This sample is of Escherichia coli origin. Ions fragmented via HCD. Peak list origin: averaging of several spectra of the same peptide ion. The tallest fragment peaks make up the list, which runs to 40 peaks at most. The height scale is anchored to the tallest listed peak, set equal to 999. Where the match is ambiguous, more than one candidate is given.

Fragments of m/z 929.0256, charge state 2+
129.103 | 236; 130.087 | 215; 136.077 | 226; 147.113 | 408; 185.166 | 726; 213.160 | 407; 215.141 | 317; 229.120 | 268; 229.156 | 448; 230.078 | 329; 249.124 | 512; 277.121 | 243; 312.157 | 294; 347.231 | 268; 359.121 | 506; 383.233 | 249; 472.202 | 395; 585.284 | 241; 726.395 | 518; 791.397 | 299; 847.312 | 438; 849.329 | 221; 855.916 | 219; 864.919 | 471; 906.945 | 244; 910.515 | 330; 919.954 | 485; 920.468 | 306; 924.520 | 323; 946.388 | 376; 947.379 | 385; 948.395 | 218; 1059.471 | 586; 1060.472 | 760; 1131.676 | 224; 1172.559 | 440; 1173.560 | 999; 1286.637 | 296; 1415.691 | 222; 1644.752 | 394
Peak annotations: {"y(1) +K": 147.11, "y(3) +SL": 347.23, "y(11)": 1131.68, "b(8)": 726.40, "b(10) +AI": 910.52, "y(1)-H2O": 129.10, "y(1)-NH3": 130.09}
Interpretation: AAAGRALDAIIASVTESLK, probability 60%